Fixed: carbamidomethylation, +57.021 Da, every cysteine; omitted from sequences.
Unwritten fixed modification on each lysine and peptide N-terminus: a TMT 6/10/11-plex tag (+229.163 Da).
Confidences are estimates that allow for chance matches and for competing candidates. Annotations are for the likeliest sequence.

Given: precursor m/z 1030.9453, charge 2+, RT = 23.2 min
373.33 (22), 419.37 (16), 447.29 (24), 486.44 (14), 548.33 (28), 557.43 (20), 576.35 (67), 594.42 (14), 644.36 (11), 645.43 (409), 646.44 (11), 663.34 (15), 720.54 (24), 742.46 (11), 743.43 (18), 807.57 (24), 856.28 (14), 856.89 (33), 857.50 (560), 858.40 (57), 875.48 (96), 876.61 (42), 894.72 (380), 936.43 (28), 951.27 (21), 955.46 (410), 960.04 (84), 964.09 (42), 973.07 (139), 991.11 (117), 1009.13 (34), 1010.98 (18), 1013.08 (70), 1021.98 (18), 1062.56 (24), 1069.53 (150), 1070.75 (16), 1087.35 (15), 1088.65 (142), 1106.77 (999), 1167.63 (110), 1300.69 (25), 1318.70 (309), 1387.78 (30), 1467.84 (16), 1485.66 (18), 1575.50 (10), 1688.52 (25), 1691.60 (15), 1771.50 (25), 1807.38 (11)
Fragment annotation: y3+ +TPR = 373.33; y4+ +L = 486.44; y5+ +A = 557.43; y6+ +Y = 720.54; y7+ +S = 807.57; y8+ +S = 894.72; y10+ +PD = 1106.77; y12+ +PD = 1318.70; b2+ +GC = 447.29; b3+ +E = 576.35; b6+ +S(ph)PD = 955.46; b8+ +PD = 1167.63; b13+ = 1688.52; y10-H2O+ = 1088.65; y12-H2O+ = 1300.69; y13-H3PO4+ = 1387.78; b4-H3PO4+ = 645.43; b5-H3PO4+ = 742.46; b6-H3PO4+ = 857.50; b8-H3PO4+ = 1069.53; a3+ = 548.33; b4-H3PO4+ 13C = 646.44; b6-H3PO4+ 13C = 858.40
Suggested sequence: GCES(ph)PDPDSSYALTPR
Probability correct: 0.99
Formula: C80[13C]4H131N21[15N]O34PS | Calculated mass: 2059.8761 Da | Error: -0.0 ppm | Bonds covered: 10 of 15 | Source protein: Isoform 5 of Myocyte-specific enhancer factor 2C (MEF2C, Q06413-5) | Residues: 115-130 | Taxon: Homo sapiens

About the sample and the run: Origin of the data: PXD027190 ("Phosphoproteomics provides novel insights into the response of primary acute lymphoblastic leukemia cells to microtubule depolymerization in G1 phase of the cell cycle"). Source species: Homo sapiens. Experimental condition: strain: ALL-5 primary acute lymphoblastic leukemia cells; material: cells (G1 phase, elutriated); health: acute lymphoblastic leukemia; medium: Iscove's Modified Dulbecco's Medium with supplements; extract: phosphopeptide enriched (TiO2 and Fe-NTA). Cleaved with trypsin. Data were collected on Orbitrap Fusion Lumos. Fragment m/z values are accurate only to about 0.5.